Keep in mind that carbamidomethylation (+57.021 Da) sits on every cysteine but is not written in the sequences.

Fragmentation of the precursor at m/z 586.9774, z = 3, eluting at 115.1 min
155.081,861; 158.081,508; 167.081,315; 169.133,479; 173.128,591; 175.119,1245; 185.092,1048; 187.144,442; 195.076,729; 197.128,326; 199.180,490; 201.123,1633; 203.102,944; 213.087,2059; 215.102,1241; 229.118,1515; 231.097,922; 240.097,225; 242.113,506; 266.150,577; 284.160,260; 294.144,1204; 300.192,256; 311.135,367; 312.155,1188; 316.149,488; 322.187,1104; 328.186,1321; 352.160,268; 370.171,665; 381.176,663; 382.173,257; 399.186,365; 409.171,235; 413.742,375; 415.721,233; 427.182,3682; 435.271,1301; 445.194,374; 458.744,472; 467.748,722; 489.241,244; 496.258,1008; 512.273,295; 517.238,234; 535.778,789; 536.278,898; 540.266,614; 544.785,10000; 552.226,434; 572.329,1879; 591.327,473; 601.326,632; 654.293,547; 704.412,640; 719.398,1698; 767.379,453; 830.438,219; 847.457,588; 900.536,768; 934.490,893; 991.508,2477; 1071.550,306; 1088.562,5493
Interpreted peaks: 175.119 = y1, 322.187 = y2, 435.271 = y3, 572.329 = y4, 719.398 = y5, 847.457 = y6, 934.490 = y7, 467.748 = y7++, 991.508 = y8, 496.258 = y8++, 1088.562 = y9, 544.785 = y9++, 601.326 = y10++, 231.097 = b2, 445.194 = b4, 830.438 = y6-NH3, 415.721 = y6-NH3++, 458.744 = y7-H2O++, 535.778 = y9-H2O++, 213.087 = b2-H2O, 312.155 = b3-H2O, 427.182 = b4-H2O, 540.266 = b5-H2O, 203.102 = a2, 155.081 = int PG, 173.128 = int TV-CO, 201.123 = int TV, 215.102 = int VD, 229.118 = int DL, 242.113 = int PGS, 316.149 = int TVD, 328.186 = int VDL, 370.171 = int PGSQ, 517.238 = int PGSQF, 536.278 = y9-H2O++ iso1
Candidates:
1. ETVDLIPGSQFHLFR	almost certain
PTMs: none
Monoisotopic mass: 1757.9101 Da
Error: +0.2 ppm
Matched intensity: 79%
Bond coverage: 12 of 14
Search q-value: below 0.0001

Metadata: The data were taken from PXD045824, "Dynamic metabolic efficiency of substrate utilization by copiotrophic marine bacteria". Species in the dataset: Alteromonas macleodii and Ruegeria pomeroyi DSS-3. Sample details: strain: DSS-3; material: cells; medium: acetate. Protease for the digest: trypsin. Spectra were acquired on Orbitrap Fusion.